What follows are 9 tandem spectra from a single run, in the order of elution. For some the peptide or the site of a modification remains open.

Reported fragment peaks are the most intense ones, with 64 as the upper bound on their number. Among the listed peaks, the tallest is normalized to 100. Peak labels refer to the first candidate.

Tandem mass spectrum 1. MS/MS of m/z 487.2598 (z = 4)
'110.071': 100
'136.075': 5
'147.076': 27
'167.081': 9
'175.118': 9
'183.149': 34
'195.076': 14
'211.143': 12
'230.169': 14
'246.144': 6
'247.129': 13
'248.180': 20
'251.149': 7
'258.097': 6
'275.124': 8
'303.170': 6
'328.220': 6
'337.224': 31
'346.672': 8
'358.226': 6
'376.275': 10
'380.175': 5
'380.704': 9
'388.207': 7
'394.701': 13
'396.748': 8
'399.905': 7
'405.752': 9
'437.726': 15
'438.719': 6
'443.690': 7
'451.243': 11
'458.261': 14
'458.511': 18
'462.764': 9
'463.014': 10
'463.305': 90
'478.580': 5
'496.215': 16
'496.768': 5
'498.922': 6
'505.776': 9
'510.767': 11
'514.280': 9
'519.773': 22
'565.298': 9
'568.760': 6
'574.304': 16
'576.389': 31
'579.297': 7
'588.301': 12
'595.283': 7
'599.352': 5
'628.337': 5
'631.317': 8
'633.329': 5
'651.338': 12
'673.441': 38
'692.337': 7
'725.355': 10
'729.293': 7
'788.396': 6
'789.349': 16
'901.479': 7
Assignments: 376.275 -> y1 +K(+229.16) | 463.305 -> y2 +S | 576.389 -> y3 +L | 673.441 -> y4 +P | 337.224 -> y4^2 | 405.752 -> y5^2 +H | 599.352 -> y8^2 +HIH | 399.905 -> y8^3 | 358.226 -> b1 +(+229.16)-Q | 443.690 -> b5^2 | 568.760 -> b7^2 +IH | 328.220 -> y4-18^2 | 396.748 -> y5-18^2 | 514.280 -> b3-98 | 651.338 -> b4-98 | 788.396 -> b5-98 | 394.701 -> b5-98^2 | 901.479 -> b6-98 | 451.243 -> b6-98^2 | 519.773 -> b7-98^2 | 588.301 -> b8-98^2 | 462.764 -> precursor-98^4 | 183.149 -> int PL-28 | 211.143 -> int PL | 247.129 -> int HH-28 | 251.149 -> int HI | 275.124 -> int HH | 388.207 -> int HHI | 110.071 -> immonium H | 230.169 -> tag ion | 463.014 -> precursor-98^4 isotope
Potential peptides: {"(+229.16)-QS(+79.97)SHHIHHPLSK(+229.16)": "55%", "(+229.16)-QSS(+79.97)HHIHHPLSK(+229.16)": "45%"}

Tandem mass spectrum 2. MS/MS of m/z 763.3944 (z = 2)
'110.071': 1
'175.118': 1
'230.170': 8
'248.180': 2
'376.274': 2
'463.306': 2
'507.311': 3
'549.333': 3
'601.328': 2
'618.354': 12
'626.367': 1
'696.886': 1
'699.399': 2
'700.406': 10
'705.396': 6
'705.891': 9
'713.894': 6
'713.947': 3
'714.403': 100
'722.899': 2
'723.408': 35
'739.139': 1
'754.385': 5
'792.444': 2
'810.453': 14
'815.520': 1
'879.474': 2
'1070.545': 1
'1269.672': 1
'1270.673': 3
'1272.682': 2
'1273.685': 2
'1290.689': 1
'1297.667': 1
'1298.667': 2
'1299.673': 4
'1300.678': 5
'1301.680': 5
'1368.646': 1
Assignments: 376.274 -> y1 +K(+229.16) | 463.306 -> y2 +S | 626.367 -> y3 +Y | 810.453 -> y5 +PS | 549.333 -> b2 +(+229.16)-YR | 792.444 -> y5-18 | 879.474 -> y6-98 | 618.354 -> b3-98 | 714.403 -> precursor-98^2 | 754.385 -> precursor-18^2 | 230.170 -> tag ion
Potential peptides: {"(+229.16)-YRS(+79.97)PSYSK(+229.16)": "98%"}
Backbone bonds with an ion: 5 of 7

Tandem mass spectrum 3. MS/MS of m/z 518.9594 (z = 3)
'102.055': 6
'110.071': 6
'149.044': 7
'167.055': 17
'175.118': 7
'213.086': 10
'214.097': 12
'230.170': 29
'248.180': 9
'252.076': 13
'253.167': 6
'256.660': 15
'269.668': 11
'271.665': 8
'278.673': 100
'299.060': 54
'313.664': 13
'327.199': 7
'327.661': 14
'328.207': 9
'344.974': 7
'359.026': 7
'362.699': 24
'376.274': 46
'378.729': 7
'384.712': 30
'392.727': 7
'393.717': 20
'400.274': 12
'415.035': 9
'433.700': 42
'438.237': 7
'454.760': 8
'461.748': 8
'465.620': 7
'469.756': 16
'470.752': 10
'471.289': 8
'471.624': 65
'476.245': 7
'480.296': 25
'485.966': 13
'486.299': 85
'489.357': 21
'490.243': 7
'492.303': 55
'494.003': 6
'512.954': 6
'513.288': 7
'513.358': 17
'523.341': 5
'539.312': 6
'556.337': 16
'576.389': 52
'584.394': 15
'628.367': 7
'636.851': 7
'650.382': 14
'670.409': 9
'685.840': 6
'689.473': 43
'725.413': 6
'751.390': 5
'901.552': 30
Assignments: 376.274 -> y1 +K(+229.16) | 489.357 -> y2 +L | 576.389 -> y3 +S | 689.473 -> y4 +I | 901.552 -> y6 +PD | 327.661 -> b3^2 +(+229.16)-RTS(+79.97) | 433.700 -> b5^2 +PD | 490.243 -> b6^2 +I | 556.337 -> b3-98 | 278.673 -> b3-98^2 | 327.199 -> b4-98^2 | 384.712 -> b5-98^2 | 486.299 -> precursor-98^3 | 512.954 -> precursor-18^3 | 213.086 -> int PD | 230.170 -> tag ion | 513.288 -> precursor-18^3 isotope
Potential peptides: {"(+229.16)-RTS(+79.97)PDISLK(+229.16)": "90%", "(+229.16)-RT(+79.97)SPDISLK(+229.16)": "5%"}
Backbone bonds with an ion: 5 of 8

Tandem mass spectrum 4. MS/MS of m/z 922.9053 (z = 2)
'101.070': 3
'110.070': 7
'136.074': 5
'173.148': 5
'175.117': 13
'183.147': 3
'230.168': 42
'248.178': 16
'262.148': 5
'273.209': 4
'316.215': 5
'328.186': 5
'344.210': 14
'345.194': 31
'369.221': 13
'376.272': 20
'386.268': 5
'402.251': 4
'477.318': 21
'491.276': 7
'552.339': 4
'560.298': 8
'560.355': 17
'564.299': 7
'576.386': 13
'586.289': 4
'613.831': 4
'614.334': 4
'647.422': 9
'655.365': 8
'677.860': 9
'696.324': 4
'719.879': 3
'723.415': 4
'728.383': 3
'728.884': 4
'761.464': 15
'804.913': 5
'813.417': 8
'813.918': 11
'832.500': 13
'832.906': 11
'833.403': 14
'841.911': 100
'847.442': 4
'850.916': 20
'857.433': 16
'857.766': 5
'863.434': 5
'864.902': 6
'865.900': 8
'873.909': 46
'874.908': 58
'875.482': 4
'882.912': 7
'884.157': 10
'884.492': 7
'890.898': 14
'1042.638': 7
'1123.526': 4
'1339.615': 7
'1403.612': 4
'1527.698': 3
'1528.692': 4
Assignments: 175.117 -> y1 +R | 262.148 -> y2 +S | 344.210 -> b1 +(+229.16)-N | 491.276 -> b2 +F | 1403.612 -> y13-98 | 560.298 -> b3-98 | 847.442 -> b6-98 | 316.215 -> a1 | 873.909 -> precursor-98^2 | 136.074 -> immonium Y | 230.168 -> tag ion
Potential peptides: {"(+229.16)-NFS(+79.97)SLSYSGPSM(+15.99)SR": "50%", "(+229.16)-NFSS(+79.97)LSYSGPSM(+15.99)SR": "20%", "(+229.16)-NFSSLS(+79.97)YSGPSM(+15.99)SR": "10%", "something unlisted": "20%"}

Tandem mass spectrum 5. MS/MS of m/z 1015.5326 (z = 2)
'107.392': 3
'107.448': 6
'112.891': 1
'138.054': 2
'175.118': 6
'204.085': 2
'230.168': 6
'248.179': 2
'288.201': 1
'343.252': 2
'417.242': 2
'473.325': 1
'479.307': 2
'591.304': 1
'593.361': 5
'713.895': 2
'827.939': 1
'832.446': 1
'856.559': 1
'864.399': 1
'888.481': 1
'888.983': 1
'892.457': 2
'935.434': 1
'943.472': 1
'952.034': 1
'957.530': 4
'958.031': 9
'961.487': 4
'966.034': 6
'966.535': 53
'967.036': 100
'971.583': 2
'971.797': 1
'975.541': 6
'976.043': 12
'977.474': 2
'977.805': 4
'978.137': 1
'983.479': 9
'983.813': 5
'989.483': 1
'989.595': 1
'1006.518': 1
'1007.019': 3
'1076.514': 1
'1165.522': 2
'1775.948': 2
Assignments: 175.118 -> y1 +R | 417.242 -> y3 +LE | 591.304 -> y5 +SS | 832.446 -> y7 +QL | 961.487 -> y8 +E | 1076.514 -> y9 +D | 343.252 -> b1 +(+229.16)-L | 943.472 -> y8-18 | 856.559 -> b4-98 | 971.583 -> b5-98 | 966.535 -> precursor-98^2 | 1006.518 -> precursor-18^2 | 1007.019 -> precursor-17^2 | 230.168 -> tag ion | 967.036 -> precursor-98^2 isotope
Potential peptides: {"(+229.16)-LSK(+229.16)S(+79.97)DEQLSSLER": "60%", "(+229.16)-LS(+79.97)K(+229.16)SDEQLSSLER": "40%"}

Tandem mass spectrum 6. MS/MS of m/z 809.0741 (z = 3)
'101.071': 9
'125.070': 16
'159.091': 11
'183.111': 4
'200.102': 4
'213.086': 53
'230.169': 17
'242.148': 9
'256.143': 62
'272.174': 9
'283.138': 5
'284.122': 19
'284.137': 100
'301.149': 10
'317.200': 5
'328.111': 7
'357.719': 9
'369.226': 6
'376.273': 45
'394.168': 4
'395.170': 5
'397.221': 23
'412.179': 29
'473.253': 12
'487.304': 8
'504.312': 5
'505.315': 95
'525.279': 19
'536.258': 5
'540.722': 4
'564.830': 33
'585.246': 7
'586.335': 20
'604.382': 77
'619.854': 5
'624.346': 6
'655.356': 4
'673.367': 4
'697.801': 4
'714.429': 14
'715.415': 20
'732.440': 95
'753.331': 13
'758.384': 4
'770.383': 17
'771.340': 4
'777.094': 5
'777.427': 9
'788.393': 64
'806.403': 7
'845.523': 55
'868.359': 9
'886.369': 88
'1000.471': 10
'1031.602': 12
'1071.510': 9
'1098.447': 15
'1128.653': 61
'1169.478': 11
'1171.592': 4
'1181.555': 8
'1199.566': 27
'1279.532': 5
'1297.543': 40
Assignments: 376.273 -> y1 +K(+229.16) | 505.315 -> y2 +E | 604.382 -> y3 +V | 732.440 -> y4 +Q | 845.523 -> y5 +I | 1031.602 -> y6 +W | 1128.653 -> y7 +P | 564.830 -> y7^2 | 317.200 -> b1 +(+229.16)-S | 771.340 -> b5 | 886.369 -> b6 +D | 1098.447 -> b8 +PD | 1169.478 -> b9 +A | 1297.543 -> b10 +Q | 487.304 -> y2-18 | 714.429 -> y4-18 | 715.415 -> y4-17 | 357.719 -> y4-18^2 | 619.854 -> y8-18^2 | 473.253 -> b3-98 | 586.335 -> b4-98 | 673.367 -> b5-98 | 753.331 -> b5-18 | 788.393 -> b6-98 | 868.359 -> b6-18 | 1000.471 -> b8-98 | 1071.510 -> b9-98 | 1199.566 -> b10-98 | 1279.532 -> b10-18 | 200.102 -> int AQ | 213.086 -> int DP | 242.148 -> int IQ | 256.143 -> int PW-28 | 284.122 -> int PDA | 284.137 -> int PW | 328.111 -> int DPD | 397.221 -> int PWI | 412.179 -> int PDAQ | 525.279 -> int QPWI | 624.346 -> int PWIQV | 101.071 -> immonium Q | 159.091 -> immonium W | 230.169 -> tag ion
Potential peptides: {"(+229.16)-SSS(+79.97)LSDPDAQPWIQVEK(+229.16)": "60%", "(+229.16)-SS(+79.97)SLSDPDAQPWIQVEK(+229.16)": "35%"}

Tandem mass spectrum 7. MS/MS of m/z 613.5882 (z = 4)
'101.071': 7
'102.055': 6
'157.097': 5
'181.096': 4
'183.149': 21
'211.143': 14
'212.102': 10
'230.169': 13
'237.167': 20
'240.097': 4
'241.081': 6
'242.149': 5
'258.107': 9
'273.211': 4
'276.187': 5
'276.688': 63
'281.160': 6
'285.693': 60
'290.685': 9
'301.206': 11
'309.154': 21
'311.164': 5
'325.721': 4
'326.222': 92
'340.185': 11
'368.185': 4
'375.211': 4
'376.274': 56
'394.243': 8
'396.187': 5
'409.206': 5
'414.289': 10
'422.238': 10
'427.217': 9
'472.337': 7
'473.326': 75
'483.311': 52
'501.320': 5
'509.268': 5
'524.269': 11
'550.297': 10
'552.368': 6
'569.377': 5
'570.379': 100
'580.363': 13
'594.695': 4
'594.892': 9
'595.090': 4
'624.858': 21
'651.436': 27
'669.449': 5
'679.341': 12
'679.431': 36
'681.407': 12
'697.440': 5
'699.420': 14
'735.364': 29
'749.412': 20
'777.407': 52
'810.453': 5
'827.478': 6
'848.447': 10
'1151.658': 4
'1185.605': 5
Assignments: 376.274 -> y1 +K(+229.16) | 473.326 -> y2 +P | 237.167 -> y2^2 | 570.379 -> y3 +P | 285.693 -> y3^2 | 699.420 -> y4 +E | 827.478 -> y5 +Q | 1151.658 -> y8 +PNI | 624.858 -> y9^2 +P | 301.206 -> b1 +(+229.16)-A | 414.289 -> b2 +L | 777.407 -> b5 +S(+79.97)PV | 552.368 -> y3-18 | 681.407 -> y4-18 | 810.453 -> y5-17 | 483.311 -> b3-98 | 580.363 -> b4-98 | 679.431 -> b5-98 | 1185.605 -> b9-18 | 273.211 -> a1 | 749.412 -> a5 | 183.149 -> int PL-28 | 211.143 -> int PL | 212.102 -> int PN | 240.097 -> int QE-18 | 242.149 -> int IQ | 258.107 -> int QE | 309.154 -> int PPN | 340.185 -> int PLE | 396.187 -> int SPPN | 422.238 -> int PPNI | 427.217 -> int PLES | 524.269 -> int PLESP | 550.297 -> int PPNIQ | 679.341 -> int PPNIQE | 101.071 -> immonium Q | 102.055 -> immonium E | 230.169 -> tag ion
Potential peptides: {"(+229.16)-ALS(+79.97)PVPLESPPNIQEPPK(+229.16)": "99%"}
Backbone bonds with an ion: 10 of 17

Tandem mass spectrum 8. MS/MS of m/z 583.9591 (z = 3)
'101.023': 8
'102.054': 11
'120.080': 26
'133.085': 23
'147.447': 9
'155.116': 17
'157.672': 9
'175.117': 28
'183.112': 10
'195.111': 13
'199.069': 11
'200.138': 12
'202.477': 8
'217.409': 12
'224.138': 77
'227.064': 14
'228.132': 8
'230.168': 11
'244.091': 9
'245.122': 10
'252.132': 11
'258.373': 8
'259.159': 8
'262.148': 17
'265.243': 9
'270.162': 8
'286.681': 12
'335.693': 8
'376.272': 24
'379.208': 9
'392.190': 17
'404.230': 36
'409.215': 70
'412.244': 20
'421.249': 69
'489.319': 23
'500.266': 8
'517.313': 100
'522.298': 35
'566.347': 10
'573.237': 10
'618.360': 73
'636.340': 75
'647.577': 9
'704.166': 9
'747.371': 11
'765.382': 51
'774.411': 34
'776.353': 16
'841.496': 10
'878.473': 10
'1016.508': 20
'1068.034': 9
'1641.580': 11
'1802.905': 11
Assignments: 175.117 -> y1 +R | 262.148 -> y2 +S | 409.215 -> y3 +F | 522.298 -> y4 +I | 636.340 -> y5 +N | 765.382 -> y6 +E | 404.230 -> b2 +(+229.16)-SS | 517.313 -> b3 +L | 618.360 -> b4 +T | 245.122 -> y2-17 | 392.190 -> y3-17 | 747.371 -> y6-18 | 774.411 -> b6-98 | 489.319 -> a3 | 200.138 -> int NI-28 | 228.132 -> int NI | 244.091 -> int EN | 102.054 -> immonium E | 120.080 -> immonium F | 230.168 -> tag ion
Potential peptides: {"(+229.16)-SSLTSS(+79.97)LENIFSR": "55%", "(+229.16)-SSLTS(+79.97)SLENIFSR": "40%"}

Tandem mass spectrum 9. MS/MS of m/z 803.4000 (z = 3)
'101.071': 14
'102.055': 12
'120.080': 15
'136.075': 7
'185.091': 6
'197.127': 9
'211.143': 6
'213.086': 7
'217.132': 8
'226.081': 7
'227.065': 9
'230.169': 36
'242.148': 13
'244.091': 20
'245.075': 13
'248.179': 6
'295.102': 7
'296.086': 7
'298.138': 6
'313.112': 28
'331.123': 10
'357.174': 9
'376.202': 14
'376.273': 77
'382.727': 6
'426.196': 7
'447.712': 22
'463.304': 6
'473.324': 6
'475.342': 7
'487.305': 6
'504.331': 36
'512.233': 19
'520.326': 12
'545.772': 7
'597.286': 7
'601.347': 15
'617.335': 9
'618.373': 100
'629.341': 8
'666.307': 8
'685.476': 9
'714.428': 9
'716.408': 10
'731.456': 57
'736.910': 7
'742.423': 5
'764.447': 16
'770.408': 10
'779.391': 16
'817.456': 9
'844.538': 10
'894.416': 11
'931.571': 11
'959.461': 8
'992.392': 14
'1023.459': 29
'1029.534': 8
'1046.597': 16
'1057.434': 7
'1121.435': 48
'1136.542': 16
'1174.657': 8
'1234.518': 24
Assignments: 376.273 -> y1 +K(+229.16) | 504.331 -> y2 +Q | 618.373 -> y3 +N | 731.456 -> y4 +I | 844.538 -> y5 +L | 931.571 -> y6 +S | 1046.597 -> y7 +D | 1174.657 -> y8 +Q | 597.286 -> b3 +(+229.16)-M(+15.99)GY | 992.392 -> b6 +S(+79.97)LD | 1121.435 -> b7 +E | 1234.518 -> b8 +I | 487.305 -> y2-17 | 601.347 -> y3-17 | 714.428 -> y4-17 | 666.307 -> b4-98 | 779.391 -> b5-98 | 894.416 -> b6-98 | 1023.459 -> b7-98 | 1057.434 -> b7-64 | 1136.542 -> b8-98 | 227.065 -> int DE-18 | 242.148 -> int IQ | 244.091 -> int QD | 245.075 -> int DE | 313.112 -> int QDS-18 | 331.123 -> int QDS | 357.174 -> int IQD | 101.071 -> immonium Q | 102.055 -> immonium E | 136.075 -> immonium Y | 230.169 -> tag ion
Potential peptides: {"(+229.16)-M(+15.99)GYS(+79.97)LDEIQDSLINQK(+229.16)": "99%"}
Backbone bonds with an ion: 11 of 15

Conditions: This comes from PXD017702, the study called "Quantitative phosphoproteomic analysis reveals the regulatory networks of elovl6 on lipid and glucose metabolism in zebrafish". The sample analysed here came from Danio rerio. Recorded for this sample: material: liver; extract: IMAC phosphopeptide enrichment; tmt mix: wild type and elovl6 knockout livers. Peptides were produced with trypsin as the protease. Note that the data were acquired on Q Exactive Plus with HCD fragmentation.